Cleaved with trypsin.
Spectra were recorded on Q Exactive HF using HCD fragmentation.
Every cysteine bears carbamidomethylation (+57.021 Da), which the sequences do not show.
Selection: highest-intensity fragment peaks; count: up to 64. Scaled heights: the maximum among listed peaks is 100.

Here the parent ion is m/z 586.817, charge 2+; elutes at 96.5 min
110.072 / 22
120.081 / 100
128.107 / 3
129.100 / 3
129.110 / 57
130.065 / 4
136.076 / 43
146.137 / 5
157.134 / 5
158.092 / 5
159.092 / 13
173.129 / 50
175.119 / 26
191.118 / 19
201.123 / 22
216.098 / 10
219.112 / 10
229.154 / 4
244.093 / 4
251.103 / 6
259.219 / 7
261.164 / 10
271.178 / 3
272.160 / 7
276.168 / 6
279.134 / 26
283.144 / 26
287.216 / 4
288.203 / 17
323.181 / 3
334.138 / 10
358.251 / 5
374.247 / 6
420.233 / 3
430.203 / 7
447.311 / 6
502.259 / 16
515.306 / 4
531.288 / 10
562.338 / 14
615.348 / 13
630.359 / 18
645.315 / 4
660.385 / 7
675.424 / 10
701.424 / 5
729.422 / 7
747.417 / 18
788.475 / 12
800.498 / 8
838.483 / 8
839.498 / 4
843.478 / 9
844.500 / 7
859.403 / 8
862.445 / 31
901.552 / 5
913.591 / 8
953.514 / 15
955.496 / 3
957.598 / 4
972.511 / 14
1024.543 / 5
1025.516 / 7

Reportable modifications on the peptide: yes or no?
Nope.

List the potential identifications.
1. SIENVVQDLR (99%)

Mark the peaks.
m/z 175.12: y1
m/z 288.20: y2
m/z 531.29: y4
m/z 630.36: y5
m/z 729.42: y6
m/z 972.51: y8
m/z 201.12: b2
m/z 158.09: y1-NH3
m/z 271.18: y2-NH3
m/z 173.13: a2

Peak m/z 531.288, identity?
m/z 531.288 is identified as y4, representing the last 4 residues (QDLR), charge 1+.